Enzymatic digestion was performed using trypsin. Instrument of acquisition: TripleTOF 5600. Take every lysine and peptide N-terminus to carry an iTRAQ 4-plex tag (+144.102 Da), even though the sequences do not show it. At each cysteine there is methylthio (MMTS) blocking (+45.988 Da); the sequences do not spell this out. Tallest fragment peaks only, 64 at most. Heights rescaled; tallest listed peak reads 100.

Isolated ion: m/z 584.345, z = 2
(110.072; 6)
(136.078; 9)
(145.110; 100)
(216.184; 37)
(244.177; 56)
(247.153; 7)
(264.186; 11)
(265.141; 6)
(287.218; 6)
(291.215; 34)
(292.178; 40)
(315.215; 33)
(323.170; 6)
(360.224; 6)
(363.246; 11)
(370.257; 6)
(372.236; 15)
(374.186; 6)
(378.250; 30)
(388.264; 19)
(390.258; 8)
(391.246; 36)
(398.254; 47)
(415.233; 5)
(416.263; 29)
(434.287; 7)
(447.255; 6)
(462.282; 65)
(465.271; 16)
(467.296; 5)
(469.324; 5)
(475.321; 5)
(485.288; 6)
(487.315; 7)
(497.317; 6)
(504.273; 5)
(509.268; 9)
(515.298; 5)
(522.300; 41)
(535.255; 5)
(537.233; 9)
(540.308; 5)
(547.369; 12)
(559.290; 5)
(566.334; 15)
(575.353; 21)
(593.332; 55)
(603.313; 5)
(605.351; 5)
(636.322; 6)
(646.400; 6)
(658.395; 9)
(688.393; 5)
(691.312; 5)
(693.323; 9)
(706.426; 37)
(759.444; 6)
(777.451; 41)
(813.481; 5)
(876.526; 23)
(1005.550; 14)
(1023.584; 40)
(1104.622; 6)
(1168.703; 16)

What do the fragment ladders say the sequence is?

With a charge of 2+, the precursor at m/z 584.345 amounts to 1166.675 Da as a neutral molecule.

y ions in order from the C-terminus, measured from water plus a proton (19.018):
y1 291.215: +272.197 = K(+144.10)
y2 378.250: +87.035 = S
y3 465.271: +87.021 = S
y4 522.300: +57.029 = G
y5 593.332: +71.032 = A
y6 706.426: +113.094 = L/I
y7 777.451: +71.025 = A
y8 876.526: +99.075 = V
From the end of the y ladder to the whole peptide (MH+): 291.16 = F with the terminal +144.10

b fragments, read from the N-terminus, starting with one proton (1.007):
b1 292.178: +291.171 = F with the terminal +144.10
b2 391.246: +99.068 = V
b3 462.282: +71.036 = A
b5 646.400: +184.118 = tentatively A + L/I, order unknown

FVALAGSSK matches; calculated mass 1166.690 Da. The mass differences alone cannot distinguish L from I.

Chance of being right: 0.99
Annotation:
291.215  y1+
378.250  y2+
465.271  y3+
522.300  y4+
593.332  y5+
706.426  y6+
777.451  y7+
876.526  y8+
292.178  b1+
391.246  b2+
462.282  b3+
646.400  b5+
759.444  y7-H2O+
264.186  a1+
363.246  a2+
434.287  a3+
575.353  prec-H2O++
145.110  intact tag